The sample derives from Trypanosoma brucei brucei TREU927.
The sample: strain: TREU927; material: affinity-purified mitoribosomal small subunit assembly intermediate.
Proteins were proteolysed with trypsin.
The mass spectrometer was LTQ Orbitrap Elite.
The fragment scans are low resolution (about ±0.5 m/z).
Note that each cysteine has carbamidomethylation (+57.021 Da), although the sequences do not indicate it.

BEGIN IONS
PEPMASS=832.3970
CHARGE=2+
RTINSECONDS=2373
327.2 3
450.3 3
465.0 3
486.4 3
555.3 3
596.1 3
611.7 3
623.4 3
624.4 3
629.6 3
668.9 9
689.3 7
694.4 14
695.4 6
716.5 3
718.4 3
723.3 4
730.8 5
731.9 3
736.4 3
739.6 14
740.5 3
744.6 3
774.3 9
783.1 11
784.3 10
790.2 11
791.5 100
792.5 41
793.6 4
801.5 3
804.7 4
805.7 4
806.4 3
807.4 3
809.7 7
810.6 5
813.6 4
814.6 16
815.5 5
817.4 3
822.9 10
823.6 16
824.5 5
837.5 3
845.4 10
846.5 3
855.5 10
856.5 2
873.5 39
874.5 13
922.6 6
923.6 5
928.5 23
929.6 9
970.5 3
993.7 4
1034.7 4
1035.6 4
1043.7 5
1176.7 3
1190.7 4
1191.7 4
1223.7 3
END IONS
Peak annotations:
b4-H2O: 327.2
y3: 450.3
y5: 694.4
y5 isotope: 695.4
b7-H2O: 718.4
b7: 736.4
y12++: 739.6
y13++: 783.1
y6: 791.5
y6 isotope: 792.5
p-H2O++: 823.6
a8: 845.4
b8-H2O: 855.5
b8-H2O isotope: 856.5
b8: 873.5
b8 isotope: 874.5
y7: 928.5
y7 isotope: 929.6
b9: 970.5
y9: 1190.7
Sequence: VSTGEFDHPPFQFR [0.99]
Modified residues: none | Elemental formula: C77H106N20O22 | Bonds covered: 7 of 13 | Cleavage: one end was not made by the enzyme